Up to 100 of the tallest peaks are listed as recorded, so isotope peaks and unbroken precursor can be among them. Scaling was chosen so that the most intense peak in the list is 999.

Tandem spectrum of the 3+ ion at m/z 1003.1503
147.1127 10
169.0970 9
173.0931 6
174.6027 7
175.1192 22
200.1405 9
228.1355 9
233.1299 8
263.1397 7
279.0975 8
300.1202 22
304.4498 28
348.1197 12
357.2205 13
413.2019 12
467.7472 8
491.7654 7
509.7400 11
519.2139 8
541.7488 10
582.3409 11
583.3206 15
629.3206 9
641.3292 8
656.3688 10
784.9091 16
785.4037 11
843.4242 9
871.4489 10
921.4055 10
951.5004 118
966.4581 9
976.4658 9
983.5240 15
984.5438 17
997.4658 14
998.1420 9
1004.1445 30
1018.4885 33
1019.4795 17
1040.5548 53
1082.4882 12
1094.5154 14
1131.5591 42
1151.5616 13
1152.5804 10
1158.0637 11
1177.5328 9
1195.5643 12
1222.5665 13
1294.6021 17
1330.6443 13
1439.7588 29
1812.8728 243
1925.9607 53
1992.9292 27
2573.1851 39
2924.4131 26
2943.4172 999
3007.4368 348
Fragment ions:
175.12 → y(1) +R
1082.49 → y(8)
541.75 → y(8)++
1195.56 → y(9) +L
357.22 → b(3) +LSR
583.32 → b(5) +PE
951.50 → b(8) +RPD
1439.76 → b(12)
784.91 → b(13)++ +E
1812.87 → b(15) +ED
1925.96 → b(16) +L
1158.06 → b(19)++ +PYE
1222.57 → b(20)++ +E
2573.19 → b(21) +E
629.32 → y(5)-CH4SO
1018.49 → y(8)-CH4SO
467.75 → b(8)-NH3++
997.47 → p-NH3+++
3007.44 → p
519.21 → int(EEIM[Oxidation])
785.40 → b(13)++ iso1
Peptide call: LSRPERPDLVFEEEDLPYEEEIM[Oxidation]R, confident
Theoretical neutral mass: 3006.4281 Da; Mass error: +0.3 ppm; Intensity explained: 40%; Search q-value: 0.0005; Source protein: Pre-mRNA-splicing factor SYF1 (XAB2, Q9HCS7); Residues: 7-30; Measured neutral mass: 3006.429 Da

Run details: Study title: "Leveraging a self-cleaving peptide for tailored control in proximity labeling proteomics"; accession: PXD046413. The sample was prepared from Homo sapiens. Conditions of this sample: material: cells; extract: streptavidin pull-down of biotinylated proteins. Digestion enzyme: trypsin. The spectra were recorded on Q Exactive HF. Fragment peaks have been charge-reduced to 1+ wherever their charge could be determined.